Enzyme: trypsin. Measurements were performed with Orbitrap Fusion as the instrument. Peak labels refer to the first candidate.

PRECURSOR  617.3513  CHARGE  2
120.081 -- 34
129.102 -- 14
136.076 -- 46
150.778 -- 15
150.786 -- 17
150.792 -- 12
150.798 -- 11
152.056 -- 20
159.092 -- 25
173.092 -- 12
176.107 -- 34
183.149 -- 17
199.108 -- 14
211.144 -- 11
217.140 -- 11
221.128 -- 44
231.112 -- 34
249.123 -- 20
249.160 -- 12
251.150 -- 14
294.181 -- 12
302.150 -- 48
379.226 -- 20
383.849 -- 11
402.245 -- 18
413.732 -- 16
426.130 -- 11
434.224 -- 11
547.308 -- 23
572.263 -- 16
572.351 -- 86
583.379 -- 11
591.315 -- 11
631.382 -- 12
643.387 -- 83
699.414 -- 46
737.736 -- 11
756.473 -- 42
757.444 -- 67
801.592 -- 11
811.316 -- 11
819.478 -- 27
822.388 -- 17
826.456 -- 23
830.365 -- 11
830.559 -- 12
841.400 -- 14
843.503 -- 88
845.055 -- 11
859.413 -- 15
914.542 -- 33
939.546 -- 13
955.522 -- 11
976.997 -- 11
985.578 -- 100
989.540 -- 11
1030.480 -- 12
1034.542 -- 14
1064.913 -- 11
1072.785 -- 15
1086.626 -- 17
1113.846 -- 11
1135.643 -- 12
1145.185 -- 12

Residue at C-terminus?
The residue is arginine (R).

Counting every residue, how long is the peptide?
It contains 12 residues.

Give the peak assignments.
120.081 -> Imm-F, 173.092 -> int. TA, 221.128 -> a2, 231.112 -> b2-H2O, 249.123 -> b2, 302.150 -> b3-H2O, 402.245 -> y3, 572.351 -> y5, 591.315 -> b6, 643.387 -> y6, 756.473 -> y7, 843.503 -> y8, 914.542 -> y9, 985.578 -> y10, 1086.626 -> y11

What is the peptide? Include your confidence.
1) FTAASLAGLINR (99%)

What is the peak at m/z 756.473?
Identity of m/z 756.473: y7 - the last 7 residues (LAGLINR), charge 1+.

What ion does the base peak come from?
m/z 985.578 is assigned as y10, that is, the last 10 residues (AASLAGLINR), charge 1+.

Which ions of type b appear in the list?
b2 and b6.